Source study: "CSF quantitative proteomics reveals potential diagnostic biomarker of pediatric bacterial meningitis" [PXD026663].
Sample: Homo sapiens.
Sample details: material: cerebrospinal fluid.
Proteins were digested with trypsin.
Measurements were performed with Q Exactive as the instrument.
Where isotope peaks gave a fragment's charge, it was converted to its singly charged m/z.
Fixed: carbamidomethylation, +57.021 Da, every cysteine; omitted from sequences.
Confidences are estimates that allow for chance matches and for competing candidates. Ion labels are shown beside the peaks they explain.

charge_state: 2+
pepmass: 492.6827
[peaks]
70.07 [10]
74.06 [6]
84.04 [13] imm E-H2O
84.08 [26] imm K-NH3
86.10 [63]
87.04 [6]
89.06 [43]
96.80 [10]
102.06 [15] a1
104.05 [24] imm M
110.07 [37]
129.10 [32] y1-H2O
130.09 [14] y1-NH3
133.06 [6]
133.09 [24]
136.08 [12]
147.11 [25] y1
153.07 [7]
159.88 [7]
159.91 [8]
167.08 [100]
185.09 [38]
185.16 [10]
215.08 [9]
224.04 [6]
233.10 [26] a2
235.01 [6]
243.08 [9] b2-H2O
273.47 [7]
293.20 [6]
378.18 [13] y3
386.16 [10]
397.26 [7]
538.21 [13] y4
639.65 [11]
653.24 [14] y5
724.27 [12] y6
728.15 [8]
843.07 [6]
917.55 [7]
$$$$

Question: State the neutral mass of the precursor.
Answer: The expression (m/z − 1.00728) × 2 evaluates to 983.351 Da.

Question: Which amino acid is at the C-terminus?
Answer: Lysine, written K.

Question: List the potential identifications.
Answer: EMADCCAK (almost certain)